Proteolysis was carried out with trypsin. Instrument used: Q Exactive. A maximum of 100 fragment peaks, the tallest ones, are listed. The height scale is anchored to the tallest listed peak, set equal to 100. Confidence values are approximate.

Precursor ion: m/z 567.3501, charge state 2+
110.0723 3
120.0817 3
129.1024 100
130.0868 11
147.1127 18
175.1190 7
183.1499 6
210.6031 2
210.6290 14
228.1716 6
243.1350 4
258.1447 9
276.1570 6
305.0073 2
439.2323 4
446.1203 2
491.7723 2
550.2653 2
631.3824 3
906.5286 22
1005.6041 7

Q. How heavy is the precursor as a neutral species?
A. Computed: 1132.686 Da. Method: (m/z − 1.00728) × 2.

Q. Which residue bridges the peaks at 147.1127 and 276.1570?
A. A difference of 129.0443 is observed; it matches glutamate (E), residue mass 129.0426.

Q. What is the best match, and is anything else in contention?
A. KVFKELIEK [very strong]

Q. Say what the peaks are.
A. 120.0817 -> F immonium | 129.1024 -> y1-H2O | 130.0868 -> y1-NH3 | 147.1127 -> y1 | 228.1716 -> b2 | 258.1447 -> y2-H2O | 276.1570 -> y2 | 906.5286 -> y7 | 1005.6041 -> y8

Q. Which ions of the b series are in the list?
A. b2.